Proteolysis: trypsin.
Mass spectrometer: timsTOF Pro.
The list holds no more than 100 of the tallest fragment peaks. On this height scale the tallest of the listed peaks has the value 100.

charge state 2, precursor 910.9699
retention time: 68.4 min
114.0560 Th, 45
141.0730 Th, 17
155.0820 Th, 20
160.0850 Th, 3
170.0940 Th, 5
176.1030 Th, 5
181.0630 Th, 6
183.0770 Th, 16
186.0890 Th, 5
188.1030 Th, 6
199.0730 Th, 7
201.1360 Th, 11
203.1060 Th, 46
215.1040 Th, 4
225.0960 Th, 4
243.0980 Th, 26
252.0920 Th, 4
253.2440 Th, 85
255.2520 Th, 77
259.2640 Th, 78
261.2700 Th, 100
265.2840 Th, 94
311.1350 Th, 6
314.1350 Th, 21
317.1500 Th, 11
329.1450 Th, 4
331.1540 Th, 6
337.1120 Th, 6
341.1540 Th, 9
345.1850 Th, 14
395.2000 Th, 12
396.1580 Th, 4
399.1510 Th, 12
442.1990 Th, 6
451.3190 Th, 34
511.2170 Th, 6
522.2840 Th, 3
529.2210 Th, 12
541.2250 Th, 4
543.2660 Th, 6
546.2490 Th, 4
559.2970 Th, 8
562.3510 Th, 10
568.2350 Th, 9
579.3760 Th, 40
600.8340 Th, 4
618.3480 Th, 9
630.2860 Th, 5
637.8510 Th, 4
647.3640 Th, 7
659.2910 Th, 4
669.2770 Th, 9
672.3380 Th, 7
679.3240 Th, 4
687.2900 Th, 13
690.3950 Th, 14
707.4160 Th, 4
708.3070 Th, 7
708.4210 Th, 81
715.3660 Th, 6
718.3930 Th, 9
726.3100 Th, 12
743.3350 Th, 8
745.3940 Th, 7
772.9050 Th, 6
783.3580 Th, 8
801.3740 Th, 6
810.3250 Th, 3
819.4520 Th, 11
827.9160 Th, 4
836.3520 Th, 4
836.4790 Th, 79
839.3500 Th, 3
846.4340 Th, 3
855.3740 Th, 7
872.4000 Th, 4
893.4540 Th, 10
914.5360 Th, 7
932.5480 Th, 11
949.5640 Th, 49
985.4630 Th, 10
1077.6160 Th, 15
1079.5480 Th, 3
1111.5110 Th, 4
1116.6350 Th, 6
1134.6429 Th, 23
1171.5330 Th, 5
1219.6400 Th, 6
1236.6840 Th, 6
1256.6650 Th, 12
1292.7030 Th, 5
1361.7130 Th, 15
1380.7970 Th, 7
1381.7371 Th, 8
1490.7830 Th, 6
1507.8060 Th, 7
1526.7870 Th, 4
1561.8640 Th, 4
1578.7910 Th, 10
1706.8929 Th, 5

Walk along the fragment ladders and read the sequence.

The precursor has m/z 910.9699 and charge 2+, which gives a neutral mass of 1819.925 Da.

With water plus a proton (19.018) as the starting point, the y ladder from the C-terminus reads:
y1 451.3190: +432.3012 = K(+304.21)
y2 579.3760: +128.0570 = Q
y3 708.4210: +129.0450 = E
y4 836.4790: +128.0580 = Q
y5 949.5640: +113.0850 = L/I
y6 1077.6160: +128.0520 = Q
y7 1134.6429: +57.0269 = G
y9 1292.7030: +158.0601 = tentatively A + S, or G + T, order unknown
y11 1507.8060: +215.1030 = tentatively N + T, or Q + S, order unknown
Whole peptide (MH+) minus the last y ion: 313.13 = unidentified residues

b ladder, starting at 1.007 for a proton, read from the N-terminus:
b1 114.0560: +113.0487 = A with the terminal +42.01
b2 243.0980: +129.0420 = E
b3 314.1350: +71.0370 = A
b4 442.1990: +128.0640 = Q
b5 529.2210: +87.0220 = S
b7 687.2900: +158.0690 = tentatively A + S, or G + T, order unknown
b? 985.4630: +298.1730 = unidentified residues

So far the sequence reads (+42.01)-AEAQS{158.0690}GQLQEQK(+304.21), with masses in place of the unread parts. Read L as L or I.

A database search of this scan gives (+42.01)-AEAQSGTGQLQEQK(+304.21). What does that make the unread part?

- GT: calculated 158.069, observed 158.0690
The peptide's calculated mass is 1819.924 Da.

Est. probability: 0.99
Assigned peaks: 451.3190: y1 +K(+304.21); 579.3760: y2 +Q; 708.4210: y3 +E; 836.4790: y4 +Q; 949.5640: y5 +L; 1077.6160: y6 +Q; 1134.6429: y7 +G; 618.3480: y8++ +T; 1292.7030: y9 +G; 1507.8060: y11 +QS; 114.0560: b1 +(+42.01)-A; 243.0980: b2 +E; 314.1350: b3 +A; 442.1990: b4 +Q; 529.2210: b5 +S; 687.2900: b7 +GT; 985.4630: b10 +GQL; 562.3510: y2-NH3; 819.4520: y4-NH3; 932.5480: y5-NH3; 1116.6350: y7-H2O; 637.8510: y9-H2O++; 1361.7130: y10-H2O; 1490.7830: y11-NH3; 745.3940: y11-H2O++; 511.2170: b5-H2O; 568.2350: b6-H2O; 669.2770: b7-H2O; 726.3100: b8-H2O; 215.1040: a2; 311.1350: int(EAQ-H2O); 329.1450: int(EAQ)